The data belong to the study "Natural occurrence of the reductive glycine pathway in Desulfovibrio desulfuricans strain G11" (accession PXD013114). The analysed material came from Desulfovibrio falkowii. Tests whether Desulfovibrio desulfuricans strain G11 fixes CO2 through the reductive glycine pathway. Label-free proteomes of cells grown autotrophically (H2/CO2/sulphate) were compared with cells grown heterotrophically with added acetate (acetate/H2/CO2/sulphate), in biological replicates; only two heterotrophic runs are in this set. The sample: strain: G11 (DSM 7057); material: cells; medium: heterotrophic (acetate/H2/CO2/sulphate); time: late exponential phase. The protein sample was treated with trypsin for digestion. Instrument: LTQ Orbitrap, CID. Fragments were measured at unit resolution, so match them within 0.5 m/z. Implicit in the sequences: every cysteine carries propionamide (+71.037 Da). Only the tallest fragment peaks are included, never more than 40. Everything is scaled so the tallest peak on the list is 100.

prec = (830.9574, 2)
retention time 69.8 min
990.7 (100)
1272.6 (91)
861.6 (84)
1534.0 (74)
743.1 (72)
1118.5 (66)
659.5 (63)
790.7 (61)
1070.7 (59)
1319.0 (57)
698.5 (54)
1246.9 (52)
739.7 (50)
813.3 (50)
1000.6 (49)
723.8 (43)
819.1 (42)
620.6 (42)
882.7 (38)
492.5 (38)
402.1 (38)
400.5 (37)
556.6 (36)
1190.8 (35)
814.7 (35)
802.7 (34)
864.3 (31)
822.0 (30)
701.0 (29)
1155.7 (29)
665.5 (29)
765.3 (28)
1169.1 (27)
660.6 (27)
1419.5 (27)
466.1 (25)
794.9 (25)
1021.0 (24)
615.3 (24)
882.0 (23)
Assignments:
| m/z | ion |
|---|---|
| 400.5 | y4 |
| 615.3 | y11-H2O^2 |
| 659.5 | y12^2 |
| 698.5 | y7 |
| 822.0 | precursor-H2O^2 |
| 861.6 | y8 |
| 990.7 | y9 |
| 1118.5 | y10 |
| 1190.8 | b10 |
| 1246.9 | y11 |
| 1319.0 | b12 |
Putative IDs:
- MVLAQKEYNIAGPVK	99%
Modifications: none; Elemental formula: C75H125N19O21S; Error: -0.9 ppm; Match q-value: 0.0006; Protein's organism: Desulfovibrio falkowii; Order not shown by the fragments: M1-L3, N9-I10, P13-K15